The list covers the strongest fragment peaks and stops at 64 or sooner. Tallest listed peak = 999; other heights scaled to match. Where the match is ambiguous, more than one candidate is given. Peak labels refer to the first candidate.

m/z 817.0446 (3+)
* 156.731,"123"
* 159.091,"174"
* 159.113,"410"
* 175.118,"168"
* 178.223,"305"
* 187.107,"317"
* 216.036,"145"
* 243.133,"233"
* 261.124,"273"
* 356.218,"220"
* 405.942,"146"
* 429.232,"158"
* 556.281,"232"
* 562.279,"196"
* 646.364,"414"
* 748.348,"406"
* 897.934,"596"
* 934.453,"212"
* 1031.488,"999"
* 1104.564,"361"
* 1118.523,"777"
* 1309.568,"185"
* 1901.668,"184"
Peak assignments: y1 +R = 175.12 | y4 +QQM = 562.28 | y5 +W = 748.35 | y6 +W = 934.45 | y7 +P = 1031.49 | y8 +S = 1118.52 | internal SV-28 = 159.11 | internal SV = 187.11 | Imm-W = 159.09
Suggested sequence: VAIDETWDSQSVSPWWQQMR, 0.90
PTMs: none; Calculated mass: 2448.1168 Da; Mass error: -2.0 ppm; Intensity explained: 51%; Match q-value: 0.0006; Organism: Homo sapiens; Precursor neutral mass: 2448.112 Da; Residues whose order the peaks leave open: V1-V12, Q17-M19

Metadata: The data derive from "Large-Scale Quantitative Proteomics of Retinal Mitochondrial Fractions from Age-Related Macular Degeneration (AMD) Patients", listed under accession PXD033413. Biological source: Homo sapiens. Sample conditions: material: retinal pigment epithelium, organelle-enriched fraction; clinical group: early AMD (Minnesota Grading System stage 2). The digesting enzyme was trypsin. MS used: Orbitrap Fusion Lumos.